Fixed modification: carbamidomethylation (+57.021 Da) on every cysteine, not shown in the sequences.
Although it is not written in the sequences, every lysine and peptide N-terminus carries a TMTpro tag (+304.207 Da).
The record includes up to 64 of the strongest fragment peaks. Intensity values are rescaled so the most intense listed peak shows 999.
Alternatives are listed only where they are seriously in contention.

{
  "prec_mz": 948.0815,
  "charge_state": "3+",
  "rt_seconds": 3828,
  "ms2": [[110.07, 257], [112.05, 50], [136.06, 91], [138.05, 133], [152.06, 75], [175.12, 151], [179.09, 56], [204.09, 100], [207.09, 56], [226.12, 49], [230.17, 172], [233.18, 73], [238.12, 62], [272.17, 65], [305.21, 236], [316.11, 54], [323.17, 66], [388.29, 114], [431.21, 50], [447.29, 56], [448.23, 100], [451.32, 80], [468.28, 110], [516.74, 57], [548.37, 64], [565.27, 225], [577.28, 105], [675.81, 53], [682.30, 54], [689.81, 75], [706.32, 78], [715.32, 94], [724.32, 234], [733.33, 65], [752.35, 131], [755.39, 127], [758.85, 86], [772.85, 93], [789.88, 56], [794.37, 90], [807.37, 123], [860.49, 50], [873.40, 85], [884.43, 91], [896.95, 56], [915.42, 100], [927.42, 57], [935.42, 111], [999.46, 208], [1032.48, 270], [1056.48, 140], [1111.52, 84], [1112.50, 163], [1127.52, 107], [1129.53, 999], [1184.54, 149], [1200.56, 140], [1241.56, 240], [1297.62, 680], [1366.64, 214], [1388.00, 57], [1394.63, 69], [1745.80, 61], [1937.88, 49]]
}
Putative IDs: {"YTGEEDGAGGHS[Phospho]PAPPQTEECLR": "near certain, 99%"}
Calculated monoisotopic mass: 2841.2238 Da
Precursor error: -0.4 ppm
Intensity explained: 76%
Cleavages seen: 19 of 22
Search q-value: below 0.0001
Neutral mass: 2841.223 Da
Ion assignments: 1129.53 (y9), 1297.62 (y11), 1032.48 (y8), 110.07 (H immonium), 1241.56 (b10), 305.21 (whole tag), 724.32 (b12-H3PO4 2+), 565.27 (y9 2+), 1366.64 (y12-H3PO4), 999.46 (b6), 1112.50 (y9-NH3), 175.12 (y1), 1184.54 (b9), 1056.48 (b7), 1200.56 (y10), 752.35 (y13-H3PO4 2+), 755.39 (b4), 807.37 (y6), 935.42 (y7), 468.28 (b1), 1127.52 (b8), 577.28 (y4), 448.23 (y3), 915.42 (precursor-H3PO4 3+), 772.85 (b13-H3PO4 2+), 884.43 (b5), 873.40 (y17-H3PO4 2+), 1111.52 (y9-H2O), 706.32 (y5), 689.81 (b11 2+), 323.17 (int PPQ), 1745.80 (y17-H3PO4), 516.74 (y8 2+), 316.11 (int GEE), 682.30 (int PPQTEE), 431.21 (y3-NH3), 1937.88 (b17-H3PO4), 226.12 (int PQ)

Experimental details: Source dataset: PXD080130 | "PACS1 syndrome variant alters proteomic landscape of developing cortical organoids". Material from Homo sapiens was analysed. Sample conditions: material: cortical organoids. Digested with trypsin. Spectra were recorded on Orbitrap Fusion Lumos using HCD fragmentation.